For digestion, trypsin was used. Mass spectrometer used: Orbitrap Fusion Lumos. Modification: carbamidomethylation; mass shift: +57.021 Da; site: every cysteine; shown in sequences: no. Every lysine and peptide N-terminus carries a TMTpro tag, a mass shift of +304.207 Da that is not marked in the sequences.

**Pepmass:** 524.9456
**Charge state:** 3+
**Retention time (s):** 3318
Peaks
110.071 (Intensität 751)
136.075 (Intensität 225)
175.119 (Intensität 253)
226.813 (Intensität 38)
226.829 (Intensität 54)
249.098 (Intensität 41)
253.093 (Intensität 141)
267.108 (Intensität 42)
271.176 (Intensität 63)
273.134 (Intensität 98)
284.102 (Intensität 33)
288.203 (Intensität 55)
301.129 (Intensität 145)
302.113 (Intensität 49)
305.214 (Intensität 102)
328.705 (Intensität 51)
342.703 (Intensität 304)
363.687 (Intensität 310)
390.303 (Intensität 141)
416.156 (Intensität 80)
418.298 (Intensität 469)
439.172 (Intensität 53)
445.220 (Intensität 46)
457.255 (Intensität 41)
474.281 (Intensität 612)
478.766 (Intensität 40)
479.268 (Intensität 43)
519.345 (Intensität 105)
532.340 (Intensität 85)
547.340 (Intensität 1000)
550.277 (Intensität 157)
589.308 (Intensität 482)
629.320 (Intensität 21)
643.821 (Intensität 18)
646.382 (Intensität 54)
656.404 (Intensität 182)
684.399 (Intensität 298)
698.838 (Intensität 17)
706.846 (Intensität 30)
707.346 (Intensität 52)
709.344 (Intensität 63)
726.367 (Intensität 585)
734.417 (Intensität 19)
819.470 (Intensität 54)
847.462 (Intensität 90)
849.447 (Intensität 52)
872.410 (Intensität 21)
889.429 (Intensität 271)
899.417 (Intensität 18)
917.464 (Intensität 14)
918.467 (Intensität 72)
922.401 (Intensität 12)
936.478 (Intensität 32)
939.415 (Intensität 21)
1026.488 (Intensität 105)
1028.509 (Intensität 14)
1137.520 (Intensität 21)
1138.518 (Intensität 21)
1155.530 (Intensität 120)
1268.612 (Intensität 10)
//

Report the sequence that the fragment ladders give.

Precursor: m/z 524.9456; charge: 3+; neutral mass: 1571.815 Da.

In the y series, reading runs from the C-terminus and begins at water plus a proton (19.018):
y1 175.119: +156.101 = R
y2 288.203: +113.084 = L/I
y3 474.281: +186.078 = W
y4 589.308: +115.027 = D
y5 726.367: +137.059 = H
y6 889.429: +163.062 = Y
y7 1026.488: +137.059 = H
y8 1155.530: +129.042 = E
End of the y ladder to MH+: 417.29 = L/I with the terminal +304.21

b ions in order from the N-terminus, measured from a proton (1.007):
b1 418.298: +417.291 = L/I with the terminal +304.21
b2 547.340: +129.042 = E
b3 684.399: +137.059 = H
b4 847.462: +163.063 = Y

This spectrum was matched to IEHYHDWLR, which has a computed mass of 1571.817 Da. The mass differences alone cannot distinguish L from I.

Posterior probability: 99%
Assigned peaks:
| m/z | ion |
|---|---|
| 547.340 | b2 |
| 110.071 | imm. H |
| 474.281 | y3 |
| 726.367 | y5 |
| 589.308 | y4 |
| 418.298 | b1 |
| 363.687 | y5^2 |
| 342.703 | b3^2 |
| 684.399 | b3 |
| 889.429 | y6 |
| 175.119 | y1 |
| 136.075 | imm. Y |
| 656.404 | a3 |
| 550.277 | b6^2 |
| 301.129 | internal HY |
| 253.093 | internal HD |
| 390.303 | a1 |
| 1155.530 | y8 |
| 1026.488 | y7 |
| 519.345 | a2 |
| 305.214 | whole tag |
| 273.134 | internal HY-CO |
| 847.462 | b4 |
| 416.156 | internal YHD |
| 271.176 | y2-NH3 |
| 709.344 | y5-NH3 |
| 288.203 | y2 |
| 819.470 | a4 |
| 439.172 | internal HDW |
| 302.113 | internal DW |
| 445.220 | y6^2 |
| 267.108 | internal EH |
| 457.255 | y3-NH3 |
| 249.098 | internal EH-H2O |
| 872.410 | y6-NH3 |
| 1138.518 | y8-H2O isotope |
| 1137.520 | y8-H2O |